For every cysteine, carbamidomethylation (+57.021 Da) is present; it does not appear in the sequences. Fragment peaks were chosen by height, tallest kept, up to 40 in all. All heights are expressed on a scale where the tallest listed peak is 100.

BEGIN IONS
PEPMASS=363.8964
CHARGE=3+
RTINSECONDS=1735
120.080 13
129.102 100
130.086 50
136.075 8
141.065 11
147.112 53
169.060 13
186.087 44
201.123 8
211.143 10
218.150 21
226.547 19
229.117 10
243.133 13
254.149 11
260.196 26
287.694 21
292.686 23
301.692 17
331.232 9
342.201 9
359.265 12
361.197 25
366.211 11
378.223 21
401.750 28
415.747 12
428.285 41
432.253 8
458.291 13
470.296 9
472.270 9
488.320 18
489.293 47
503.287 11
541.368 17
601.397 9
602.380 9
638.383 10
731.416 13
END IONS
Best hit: RFGKLEVLK
Match confidence: secure, 99%
Close rivals: none
Modified residues: none | Formula: C51H88N14O12 | Cleavages seen: 6 of 8 | Protein: Amino acid ABC transporter ATP-binding protein, PAAT family (Ferpe_1206, H9UCQ1) | Protein's organism: Fervidobacterium pennivorans | Neutral mass: 1088.667 Da
Fragment matches: 129.102 [y(1)-H2O], 147.112 [y(1)], 130.086 [y(1)-NH3], 489.293 [b(4)], 260.196 [y(2)], 361.197 [b(3)], 292.686 [b(5)-H2O(2+)], 301.692 [b(5)(2+)], 731.416 [b(6)], 243.133 [internal-LE], 120.080 [imm(F)], 458.291 [y(8)-H2O(2+)], 359.265 [y(3)], 415.747 [b(7)(2+)], 366.211 [b(6)(2+)], 229.117 [internal-EV], 342.201 [internal-LEV], 470.296 [y(4)-H2O], 472.270 [b(4)-NH3], 602.380 [b(5)], 201.123 [internal-EV-CO]

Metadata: The sample material stems from Fervidobacterium pennivorans DSM 9078. The sample: strain: DSM 9078; genome: CP003260. For digestion, trypsin was used. Spectra from Orbitrap Exploris 480.